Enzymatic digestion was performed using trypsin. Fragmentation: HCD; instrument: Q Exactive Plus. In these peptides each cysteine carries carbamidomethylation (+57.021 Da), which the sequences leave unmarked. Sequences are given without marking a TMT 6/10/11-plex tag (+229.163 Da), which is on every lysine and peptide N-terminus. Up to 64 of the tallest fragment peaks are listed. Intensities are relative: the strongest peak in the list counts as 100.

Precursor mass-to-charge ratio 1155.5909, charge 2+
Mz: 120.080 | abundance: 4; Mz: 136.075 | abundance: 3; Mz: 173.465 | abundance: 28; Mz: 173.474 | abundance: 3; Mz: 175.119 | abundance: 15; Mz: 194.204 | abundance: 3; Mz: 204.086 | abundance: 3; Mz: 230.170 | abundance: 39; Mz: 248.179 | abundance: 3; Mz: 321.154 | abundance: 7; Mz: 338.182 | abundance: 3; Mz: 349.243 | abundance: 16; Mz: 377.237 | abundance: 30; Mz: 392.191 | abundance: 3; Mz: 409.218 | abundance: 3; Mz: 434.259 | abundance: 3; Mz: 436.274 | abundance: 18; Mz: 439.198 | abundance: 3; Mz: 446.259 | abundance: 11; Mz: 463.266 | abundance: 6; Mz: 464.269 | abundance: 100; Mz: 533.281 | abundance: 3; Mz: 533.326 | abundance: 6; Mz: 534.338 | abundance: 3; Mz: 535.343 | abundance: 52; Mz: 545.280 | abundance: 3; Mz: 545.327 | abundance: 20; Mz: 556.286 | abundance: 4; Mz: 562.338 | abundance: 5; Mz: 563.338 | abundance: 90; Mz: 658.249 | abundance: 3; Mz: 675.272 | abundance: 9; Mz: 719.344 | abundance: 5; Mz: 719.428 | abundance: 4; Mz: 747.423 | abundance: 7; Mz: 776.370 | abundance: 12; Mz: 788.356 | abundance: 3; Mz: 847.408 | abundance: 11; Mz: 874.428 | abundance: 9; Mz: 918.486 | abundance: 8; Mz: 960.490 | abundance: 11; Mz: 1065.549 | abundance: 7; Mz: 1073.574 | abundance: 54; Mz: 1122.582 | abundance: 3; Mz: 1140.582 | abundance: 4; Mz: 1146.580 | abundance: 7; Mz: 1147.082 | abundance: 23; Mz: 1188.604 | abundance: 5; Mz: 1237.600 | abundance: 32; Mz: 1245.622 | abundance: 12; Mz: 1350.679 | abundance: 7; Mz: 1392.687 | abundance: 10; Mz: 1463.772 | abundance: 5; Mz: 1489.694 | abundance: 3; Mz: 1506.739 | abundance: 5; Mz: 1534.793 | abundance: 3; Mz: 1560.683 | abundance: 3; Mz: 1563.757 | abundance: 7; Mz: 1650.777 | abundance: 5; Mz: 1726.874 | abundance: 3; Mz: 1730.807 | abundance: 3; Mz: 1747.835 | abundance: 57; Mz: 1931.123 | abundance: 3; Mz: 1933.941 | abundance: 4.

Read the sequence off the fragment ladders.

With a charge of 2+, the precursor at m/z 1155.5909 amounts to 2309.167 Da as a neutral molecule.

Starting from water plus a proton (19.018), the y series reads from the C-terminus:
y1 175.119: +156.101 = R
y2 338.182: +163.063 = Y
y3 409.218: +71.036 = A
y4 556.286: +147.068 = F
y5 719.344: +163.058 = Y
y6 776.370: +57.026 = G
y7 847.408: +71.038 = A
y8 960.490: +113.082 = L/I
y9 1073.574: +113.084 = L/I
y10 1188.604: +115.030 = D
y11 1245.622: +57.018 = G
y12 1392.687: +147.065 = F
y13 1506.739: +114.052 = N
y14 1563.757: +57.018 = G
y15 1650.777: +87.020 = S
y16 1747.835: +97.058 = P
y18 1933.941: +186.106 = perhaps S + V (order unknown)
Going from the last y ion to the whole peptide (MH+): 376.23 = F with the terminal +229.16

b series from the N-terminal end, starting value H+ (1.007):
b1 377.237: +376.230 = F with the terminal +229.16
b2 464.269: +87.032 = S
b3 563.338: +99.069 = V
b5 747.423: +184.085 = perhaps P + S (order unknown)
b7 918.486: +171.063 = perhaps G + N (order unknown)
b8 1065.549: +147.063 = F
b9 1122.582: +57.033 = G
b10 1237.600: +115.018 = D
b11 1350.679: +113.079 = L/I
b12 1463.772: +113.093 = L/I
b13 1534.793: +71.021 = A

Match: FSVPSGNFGDILAGYFAYR, calculated mass 2309.168 Da. Note that the steps do not separate L from I.

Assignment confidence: very strong, 99%
Matched peaks: 120.080 -> Imm-F, 136.075 -> Imm-Y, 175.119 -> y1, 230.170 -> whole tag, 321.154 -> y2-NH3, 338.182 -> y2, 349.243 -> a1, 377.237 -> b1, 392.191 -> y3-NH3, 409.218 -> y3, 436.274 -> a2, 439.198 -> AGYF internal, 446.259 -> b2-H2O, 464.269 -> b2, 535.343 -> a3, 545.327 -> b3-H2O, 556.286 -> y4, 563.338 -> b3, 719.344 -> y5, 719.428 -> a5, 747.423 -> b5, 776.370 -> y6, 847.408 -> y7, 874.428 -> y16++, 918.486 -> b7, 960.490 -> y8, 1065.549 -> b8, 1073.574 -> y9, 1122.582 -> b9, 1146.580 -> parent-H2O++, 1147.082 -> parent-NH3++, 1188.604 -> y10, 1237.600 -> b10, 1245.622 -> y11, 1350.679 -> b11, 1392.687 -> y12, 1463.772 -> b12, 1489.694 -> y13-NH3, 1506.739 -> y13, 1534.793 -> b13, 1563.757 -> y14, 1650.777 -> y15, 1730.807 -> y16-NH3, 1747.835 -> y16, 1933.941 -> y18